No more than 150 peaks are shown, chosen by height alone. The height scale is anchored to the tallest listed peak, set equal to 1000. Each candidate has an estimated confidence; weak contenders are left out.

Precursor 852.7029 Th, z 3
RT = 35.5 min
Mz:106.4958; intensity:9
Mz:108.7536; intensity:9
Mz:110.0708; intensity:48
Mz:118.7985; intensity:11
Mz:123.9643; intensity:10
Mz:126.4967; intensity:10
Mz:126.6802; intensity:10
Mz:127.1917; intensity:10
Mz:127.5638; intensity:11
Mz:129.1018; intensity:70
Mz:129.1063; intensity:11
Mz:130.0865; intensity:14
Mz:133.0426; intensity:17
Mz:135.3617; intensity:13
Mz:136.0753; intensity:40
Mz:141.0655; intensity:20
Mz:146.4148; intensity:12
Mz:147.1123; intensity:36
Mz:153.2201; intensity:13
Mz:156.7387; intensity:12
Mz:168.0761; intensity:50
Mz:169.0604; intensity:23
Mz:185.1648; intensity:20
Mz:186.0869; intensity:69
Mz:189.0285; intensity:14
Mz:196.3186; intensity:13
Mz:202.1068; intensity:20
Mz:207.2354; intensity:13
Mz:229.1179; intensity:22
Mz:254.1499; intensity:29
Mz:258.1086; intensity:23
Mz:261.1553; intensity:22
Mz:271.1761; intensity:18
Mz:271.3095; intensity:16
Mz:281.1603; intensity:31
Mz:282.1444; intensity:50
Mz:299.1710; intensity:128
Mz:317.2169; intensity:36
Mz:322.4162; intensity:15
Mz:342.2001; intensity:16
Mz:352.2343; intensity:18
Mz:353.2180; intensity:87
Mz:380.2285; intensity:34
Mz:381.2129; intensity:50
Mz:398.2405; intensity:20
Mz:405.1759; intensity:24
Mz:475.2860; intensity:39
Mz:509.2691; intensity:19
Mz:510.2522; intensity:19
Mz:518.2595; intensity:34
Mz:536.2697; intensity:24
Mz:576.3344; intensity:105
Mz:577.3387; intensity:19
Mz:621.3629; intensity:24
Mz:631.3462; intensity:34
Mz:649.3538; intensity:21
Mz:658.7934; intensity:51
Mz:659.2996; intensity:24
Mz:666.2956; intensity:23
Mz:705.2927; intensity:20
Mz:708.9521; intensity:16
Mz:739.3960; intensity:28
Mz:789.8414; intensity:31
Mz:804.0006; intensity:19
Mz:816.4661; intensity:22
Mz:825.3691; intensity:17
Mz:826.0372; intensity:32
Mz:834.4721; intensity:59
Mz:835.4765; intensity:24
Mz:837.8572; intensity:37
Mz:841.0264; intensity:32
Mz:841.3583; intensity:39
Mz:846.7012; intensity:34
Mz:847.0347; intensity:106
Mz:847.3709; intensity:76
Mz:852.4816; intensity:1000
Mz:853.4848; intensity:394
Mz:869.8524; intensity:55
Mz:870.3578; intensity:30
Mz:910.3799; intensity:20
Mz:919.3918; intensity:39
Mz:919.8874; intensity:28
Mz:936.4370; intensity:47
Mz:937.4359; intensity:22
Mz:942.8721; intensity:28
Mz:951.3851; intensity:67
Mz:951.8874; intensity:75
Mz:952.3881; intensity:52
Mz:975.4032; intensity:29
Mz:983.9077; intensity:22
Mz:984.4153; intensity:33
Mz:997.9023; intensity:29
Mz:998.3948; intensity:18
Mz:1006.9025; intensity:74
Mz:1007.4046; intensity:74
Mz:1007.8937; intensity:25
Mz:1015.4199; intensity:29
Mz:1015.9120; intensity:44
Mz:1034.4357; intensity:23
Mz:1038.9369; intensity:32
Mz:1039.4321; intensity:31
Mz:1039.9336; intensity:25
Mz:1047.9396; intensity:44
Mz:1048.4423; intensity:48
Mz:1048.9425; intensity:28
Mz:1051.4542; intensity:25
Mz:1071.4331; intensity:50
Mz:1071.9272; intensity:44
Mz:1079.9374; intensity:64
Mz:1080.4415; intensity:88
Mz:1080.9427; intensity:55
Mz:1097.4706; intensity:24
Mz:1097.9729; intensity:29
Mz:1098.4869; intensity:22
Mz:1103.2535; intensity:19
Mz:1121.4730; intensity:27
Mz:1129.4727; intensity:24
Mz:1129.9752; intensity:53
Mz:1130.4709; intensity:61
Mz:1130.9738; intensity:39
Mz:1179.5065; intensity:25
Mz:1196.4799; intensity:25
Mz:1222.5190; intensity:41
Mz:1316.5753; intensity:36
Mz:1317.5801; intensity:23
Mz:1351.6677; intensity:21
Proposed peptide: QGLVEQYC(cam)FDHQDGRWEM(ox)NK (99%)
PTMs: carbamidomethylation on C8 and oxidation on M18 | Molecular formula: C109H158N32O36S2 | Calculated mass: 2555.0958 Da | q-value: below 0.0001 | Observed mass: 2555.087 Da | Order taken from the database: Q1-G2, F9-D10, G14-M18
Peaks accounted for: 147.11 (y1), 261.16 (y2), 936.44 (y7), 1051.45 (y8), 1179.51 (y9), 1316.58 (y10), 658.79 (y10++), 789.84 (y12++), 869.85 (y13++), 951.39 (y14++), 1015.42 (y15++), 1079.94 (y16++), 1129.47 (y17++), 186.09 (b2), 299.17 (b3), 398.24 (b4), 129.10 (y1-H2O), 130.09 (y1-NH3), 705.29 (y5-H2O), 1034.44 (y8-NH3), 837.86 (y13-CH4SO++), 919.39 (y14-CH4SO++), 942.87 (y14-NH3++), 1006.90 (y15-NH3++), 1047.94 (y16-CH4SO++), 1071.43 (y16-NH3++), 1097.47 (y17-CH4SO++), 168.08 (b2-H2O), 169.06 (b2-NH3), 281.16 (b3-H2O), 282.14 (b3-NH3), 380.23 (b4-H2O), 381.21 (b4-NH3), 509.27 (b5-H2O), 510.25 (b5-NH3), 1222.52 (b10-H2O), 271.18 (a3), 846.70 (precursor-H2O+++), 847.03 (precursor-NH3+++), 229.12 (internal-VE), 258.11 (internal-EQ), 342.20 (internal-LVE), 110.07 (imm. H), 133.04 (imm. C(cam)), 136.08 (imm. Y), 659.30 (y10++ isotope), 847.37 (precursor-NH3+++ isotope), 870.36 (y13++ isotope), 919.89 (y14-CH4SO++ isotope), 937.44 (y7 isotope), 951.89 (y14++ isotope), 952.39 (y14++ 2nd isotope), 1007.40 (y15-NH3++ isotope), 1048.44 (y16-CH4SO++ isotope), 1048.94 (y16-CH4SO++ 2nd isotope), 1071.93 (y16-NH3++ isotope), 1080.44 (y16++ isotope), 1080.94 (y16++ 2nd isotope), 1097.97 (y17-CH4SO++ isotope), 1129.98 (y17++ isotope), 1130.47 (y17++ 2nd isotope), 1130.97 (y17++ 3rd isotope), 1317.58 (y10 isotope)

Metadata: This sample is of Prevotella intermedia ATCC 25611 = DSM 20706 origin. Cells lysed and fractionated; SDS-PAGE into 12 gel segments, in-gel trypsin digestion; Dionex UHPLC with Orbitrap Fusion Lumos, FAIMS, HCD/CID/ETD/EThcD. Recorded for this sample: strain: ATCC 25611. enzyme=trypsin. Measurements were performed with Orbitrap Fusion Lumos as the instrument.